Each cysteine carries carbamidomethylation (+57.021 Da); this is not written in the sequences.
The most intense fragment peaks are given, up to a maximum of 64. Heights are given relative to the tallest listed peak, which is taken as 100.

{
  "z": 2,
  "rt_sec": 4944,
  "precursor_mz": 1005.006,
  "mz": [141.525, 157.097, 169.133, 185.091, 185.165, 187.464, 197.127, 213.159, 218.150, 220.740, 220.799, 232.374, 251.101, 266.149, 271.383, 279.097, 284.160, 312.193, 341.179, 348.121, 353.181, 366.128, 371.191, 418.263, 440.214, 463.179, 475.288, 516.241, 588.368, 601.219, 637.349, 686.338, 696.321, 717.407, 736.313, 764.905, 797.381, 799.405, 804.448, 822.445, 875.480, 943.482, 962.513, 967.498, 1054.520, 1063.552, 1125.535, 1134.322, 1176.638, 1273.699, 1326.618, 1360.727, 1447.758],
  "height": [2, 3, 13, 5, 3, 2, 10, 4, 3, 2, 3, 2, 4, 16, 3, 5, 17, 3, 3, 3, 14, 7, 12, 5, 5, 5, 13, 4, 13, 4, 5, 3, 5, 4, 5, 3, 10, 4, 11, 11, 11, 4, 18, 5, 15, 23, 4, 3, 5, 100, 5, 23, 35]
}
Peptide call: YDSPVSSPITSASELGSIAK
Posterior probability: 99%
Modifications: none | Formula: C87H141N21O33 | Theoretical neutral mass: 2008.0001 Da | Explained intensity: 78% | Bond coverage: 16 of 19 | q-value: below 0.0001 | Protein: Bud neck protein 5 (BNI5, P53890) | Location: 344-363 | Taxon: Saccharomyces cerevisiae | Precursor neutral mass: 2007.997 Da | Residues the ladder does not order: Y1-D2, S17-I18, A19-K20
Labelled peaks: 157.097 [SP-CO internal], 169.133 [PV-CO internal], 185.091 [SP internal], 197.127 [PV internal], 218.150 [y2], 251.101 [a2], 266.149 [SPV-H2O internal], 279.097 [b2], 284.160 [SPV internal], 312.193 [PIT internal], 348.121 [b3-H2O], 366.128 [b3], 371.191 [SPVS internal], 418.263 [y4], 463.179 [b4], 475.288 [y5], 588.368 [y6], 637.349 [y13++], 717.407 [y7], 736.313 [b7], 764.905 [y16-H2O++], 804.448 [y8], 822.445 [y17++], 875.480 [y9], 962.513 [y10], 1063.552 [y11], 1176.638 [y12], 1273.699 [y13], 1360.727 [y14], 1447.758 [y15]

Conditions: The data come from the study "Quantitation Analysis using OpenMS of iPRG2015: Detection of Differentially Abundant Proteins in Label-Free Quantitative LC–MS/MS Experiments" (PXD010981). Sample from Saccharomyces cerevisiae. Protein digestion was performed with trypsin. Instrument and fragmentation method: Q Exactive, HCD.